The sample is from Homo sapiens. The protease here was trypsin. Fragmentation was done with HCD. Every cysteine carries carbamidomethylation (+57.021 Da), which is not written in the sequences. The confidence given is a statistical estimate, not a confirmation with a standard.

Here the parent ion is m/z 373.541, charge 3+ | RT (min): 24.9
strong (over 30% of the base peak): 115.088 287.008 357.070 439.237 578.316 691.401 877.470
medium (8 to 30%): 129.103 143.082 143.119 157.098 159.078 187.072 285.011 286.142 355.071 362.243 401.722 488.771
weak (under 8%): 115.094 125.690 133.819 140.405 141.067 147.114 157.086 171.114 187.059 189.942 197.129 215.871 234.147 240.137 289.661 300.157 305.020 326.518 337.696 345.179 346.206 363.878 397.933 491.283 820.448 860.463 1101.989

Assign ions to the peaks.
115.09 = a2 | 129.10 = y1-H2O | 143.08 = b2 | 143.12 = internal AV-CO | 147.11 = y1 | 157.10 = internal VG | 159.08 = internal GE-CO | 171.11 = internal AV | 187.07 = internal GE | 234.15 = y2 | 286.14 = internal VGE | 289.66 = y5(2+) | 300.16 = internal GEL | 337.70 = y6-NH3(2+) | 345.18 = internal SEK | 346.21 = y6(2+) | 362.24 = y3 | 401.72 = y7-H2O(2+) | 439.24 = y8(2+) | 488.77 = y9(2+) | 491.28 = y4 | 578.32 = y5 | 691.40 = y6 | 820.45 = y7 | 877.47 = y8

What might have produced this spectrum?
AAVGELSEKSK
Confidence: 0.99

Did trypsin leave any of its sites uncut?
The count is 1, after K9.

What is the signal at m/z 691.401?
The identity of the m/z 691.401 peak is y6: the last 6 residues (LSEKSK), charge 1+.